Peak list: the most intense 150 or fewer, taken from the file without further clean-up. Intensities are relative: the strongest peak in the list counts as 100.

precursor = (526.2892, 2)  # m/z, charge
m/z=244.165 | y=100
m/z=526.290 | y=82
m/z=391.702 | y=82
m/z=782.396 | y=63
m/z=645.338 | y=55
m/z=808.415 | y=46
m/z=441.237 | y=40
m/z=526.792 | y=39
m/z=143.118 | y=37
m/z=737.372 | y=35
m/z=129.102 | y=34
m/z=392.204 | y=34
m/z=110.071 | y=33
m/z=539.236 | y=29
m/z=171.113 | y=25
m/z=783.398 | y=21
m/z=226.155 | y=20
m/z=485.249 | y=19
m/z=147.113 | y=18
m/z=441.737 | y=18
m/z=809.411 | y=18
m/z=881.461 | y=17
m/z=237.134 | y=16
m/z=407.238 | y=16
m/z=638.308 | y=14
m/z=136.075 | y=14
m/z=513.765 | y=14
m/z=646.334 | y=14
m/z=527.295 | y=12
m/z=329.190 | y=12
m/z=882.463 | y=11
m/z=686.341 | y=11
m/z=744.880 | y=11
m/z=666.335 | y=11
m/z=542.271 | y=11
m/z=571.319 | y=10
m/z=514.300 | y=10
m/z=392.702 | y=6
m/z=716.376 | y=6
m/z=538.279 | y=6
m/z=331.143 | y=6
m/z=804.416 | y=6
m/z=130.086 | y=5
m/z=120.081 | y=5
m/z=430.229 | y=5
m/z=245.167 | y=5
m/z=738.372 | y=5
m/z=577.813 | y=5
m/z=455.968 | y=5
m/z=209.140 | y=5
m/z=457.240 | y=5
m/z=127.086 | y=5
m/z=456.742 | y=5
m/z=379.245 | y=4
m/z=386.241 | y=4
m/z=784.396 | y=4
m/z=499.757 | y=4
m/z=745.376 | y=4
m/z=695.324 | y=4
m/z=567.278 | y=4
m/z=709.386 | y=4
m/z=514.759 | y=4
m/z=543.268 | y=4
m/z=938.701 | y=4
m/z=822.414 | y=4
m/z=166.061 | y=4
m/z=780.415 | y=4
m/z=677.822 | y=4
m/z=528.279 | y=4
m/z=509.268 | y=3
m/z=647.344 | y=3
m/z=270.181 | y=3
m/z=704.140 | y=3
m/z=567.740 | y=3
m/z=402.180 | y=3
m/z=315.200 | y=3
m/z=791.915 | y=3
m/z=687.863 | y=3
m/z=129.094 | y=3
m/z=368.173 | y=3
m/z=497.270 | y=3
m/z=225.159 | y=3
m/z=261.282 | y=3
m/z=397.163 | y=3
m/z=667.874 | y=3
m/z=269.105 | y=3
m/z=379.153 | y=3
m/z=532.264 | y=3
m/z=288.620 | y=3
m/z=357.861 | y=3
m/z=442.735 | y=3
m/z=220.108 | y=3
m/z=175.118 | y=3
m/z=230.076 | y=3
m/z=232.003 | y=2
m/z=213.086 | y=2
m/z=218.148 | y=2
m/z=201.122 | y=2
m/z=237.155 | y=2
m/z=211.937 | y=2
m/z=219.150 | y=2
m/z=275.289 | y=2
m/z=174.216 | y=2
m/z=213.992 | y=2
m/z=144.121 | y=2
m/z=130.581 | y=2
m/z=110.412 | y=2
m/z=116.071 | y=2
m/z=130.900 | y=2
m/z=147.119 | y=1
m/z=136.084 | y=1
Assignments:
110.071 immonium H
129.102 y1-H2O
130.086 y1-NH3
143.118 a2
144.121 a2 iso1
147.113 y1
171.113 b2
209.140 int VH-CO
226.155 y2-H2O
237.134 int VH
244.165 y2
245.167 y2 iso1
269.105 int HM
270.181 b3
315.200 y3
331.143 int MQA
368.173 int VHM
379.245 a4
386.241 y4
391.702 y7++
392.204 y7++ iso1
392.702 y7++ iso2
397.163 int HMQ
402.180 int MQAA
407.238 b4
441.237 y8++
441.737 y8++ iso1
497.270 y5-NH3
514.300 y5
526.290 prec++
526.792 prec++ iso1
527.295 prec++ iso2
538.279 b5
645.338 y6
666.335 b6
737.372 b7
738.372 b7 iso1
780.415 a8
782.396 y7
783.398 y7 iso1
784.396 y7 iso2
808.415 b8
809.411 b8 iso1
881.461 y8
882.463 y8 iso1
Proposed peptide: GIVHMQAAPK, probability 0.99
Elemental formula: C46H78N14O12S; Theoretical neutral mass: 1050.5644 Da; Protein: 11-beta-hydroxysteroid dehydrogenase 1 (HSD11B1, P28845); Protein's organism: Homo sapiens; Neutral mass: 1050.564 Da

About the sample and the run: Species of origin: Homo sapiens. Fragmentation mode: HCD.